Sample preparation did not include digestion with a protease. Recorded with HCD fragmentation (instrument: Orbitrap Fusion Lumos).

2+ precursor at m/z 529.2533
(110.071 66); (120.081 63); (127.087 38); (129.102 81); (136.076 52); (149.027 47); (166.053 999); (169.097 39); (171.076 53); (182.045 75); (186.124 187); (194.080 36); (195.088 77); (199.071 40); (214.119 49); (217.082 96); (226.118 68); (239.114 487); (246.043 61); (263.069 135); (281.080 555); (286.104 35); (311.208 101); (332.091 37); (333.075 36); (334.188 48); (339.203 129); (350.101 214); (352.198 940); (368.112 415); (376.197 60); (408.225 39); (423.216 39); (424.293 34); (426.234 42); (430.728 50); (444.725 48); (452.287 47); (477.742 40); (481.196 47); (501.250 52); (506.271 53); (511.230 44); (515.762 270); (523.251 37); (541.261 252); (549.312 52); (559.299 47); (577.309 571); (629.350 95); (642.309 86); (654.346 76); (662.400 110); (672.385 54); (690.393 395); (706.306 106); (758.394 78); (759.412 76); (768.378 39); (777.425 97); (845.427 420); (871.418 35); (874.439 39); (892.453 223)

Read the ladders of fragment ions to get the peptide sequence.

The neutral mass calculated from the precursor m/z 529.2533 and charge 2+ is 1056.492 Da.

Reading from the C-terminal end, the y series starts at water plus a proton (19.018):
y1 166.053: +147.035 = M(+15.99)
y2 281.080: +115.027 = D
y3 368.112: +87.032 = S
y4 481.196: +113.084 = L/I
y(n) 706.306: +225.110 = a gap, perhaps P + Q
Gap between the last y ion and the whole peptide (MH+): 351.19 = a gap that this step does not resolve

The b ions, taken from the N-terminus, build up from a proton (1.007):
b2 239.114: +238.107 = a gap, perhaps H + T
b3 352.198: +113.084 = L/I
b5 506.271: +154.073 = a gap, perhaps G + P
b6 577.309: +71.038 = A
b7 690.393: +113.084 = L/I
b8 777.425: +87.032 = S
b9 892.453: +115.028 = D
From the last b ion to the whole peptide (MH+ - H2O): 147.04 = M(+15.99)

Combined: <gap 238.107>L<gap 154.073>ALSDM(ox). These steps give only the mass of each gap. L is written for L/I.

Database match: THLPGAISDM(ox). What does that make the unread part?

238.107 = TH (calculated 238.107)
154.073 = PG (calculated 154.074)
Total: 1056.491 Da calculated, 1056.492 Da from the precursor.

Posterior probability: 0.99
Peak identities: y1 at 166.053; b3 at 352.198; b6 at 577.309; y2 at 281.080; b2 at 239.114; y3 at 368.112; b7 at 690.393; internal PGAISD at 541.261; b9 at 892.453; y3-H2O at 350.101; y2-H2O at 263.069; internal LPGA at 339.203; a7 at 662.400; y7 at 706.306; b8 at 777.425; y2-CH4SO at 217.082; y7-CH4SO at 642.309; b8-H2O at 759.412; internal PGA at 226.118; imm H at 110.071; b7-H2O at 672.385; b5 at 506.271; a6 at 549.312; b3-H2O at 334.188; b6-H2O at 559.299; y4 at 481.196; internal PGAIS at 426.234; b9-H2O at 874.439